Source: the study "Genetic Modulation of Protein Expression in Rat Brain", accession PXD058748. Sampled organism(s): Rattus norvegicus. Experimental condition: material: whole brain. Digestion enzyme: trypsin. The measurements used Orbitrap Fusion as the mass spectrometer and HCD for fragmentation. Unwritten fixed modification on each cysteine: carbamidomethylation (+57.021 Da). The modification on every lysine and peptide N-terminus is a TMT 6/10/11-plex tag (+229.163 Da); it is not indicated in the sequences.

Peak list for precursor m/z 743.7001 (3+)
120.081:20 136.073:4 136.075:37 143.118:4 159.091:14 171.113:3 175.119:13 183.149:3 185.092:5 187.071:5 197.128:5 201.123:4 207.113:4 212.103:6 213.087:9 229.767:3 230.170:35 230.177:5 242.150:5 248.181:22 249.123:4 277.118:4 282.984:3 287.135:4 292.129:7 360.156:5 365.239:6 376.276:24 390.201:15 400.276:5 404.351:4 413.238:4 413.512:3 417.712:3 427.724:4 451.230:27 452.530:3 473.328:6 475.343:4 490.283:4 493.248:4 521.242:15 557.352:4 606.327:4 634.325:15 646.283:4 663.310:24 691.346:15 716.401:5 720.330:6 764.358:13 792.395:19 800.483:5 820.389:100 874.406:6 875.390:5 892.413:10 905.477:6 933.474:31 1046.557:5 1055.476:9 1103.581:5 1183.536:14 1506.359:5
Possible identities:
1) CMLGEILGAYQTPDFER: almost certain
Modified residues: only the fixed ones
Chemical formula: C95[13C]4H154N23[15N]O30S2
Theoretical neutral mass: 2228.0809 Da
Precursor error: -1.1 ppm
Matched intensity: 76%
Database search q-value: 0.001
Organism: Rattus norvegicus
Neutral mass: 2228.078 Da
Order taken from the database: P13-D14, F15-E16
Labelled peaks:
mz,ion
175.119,y1
451.230,y3
663.310,y5
764.358,y6
892.413,y7
1055.476,y8
1183.536,y10
390.201,b1
521.242,b2
634.325,b3
691.346,b4
820.389,b5
933.474,b6
1046.557,b7
1103.581,b8
287.135,y2-NH3
646.283,y5-NH3
874.406,y7-H2O
875.390,y7-NH3
493.248,a2
606.327,a3
792.395,a5
905.477,a6
143.118,LG-CO internal
171.113,LG internal
185.092,PD-CO internal
187.071,GE internal
213.087,PD internal
242.150,LGA internal
249.123,FE-CO internal
277.118,FE internal
292.129,YQ internal
360.156,PDF internal
413.238,LGEI internal
120.081,imm. F
136.075,imm. Y
230.170,intact tag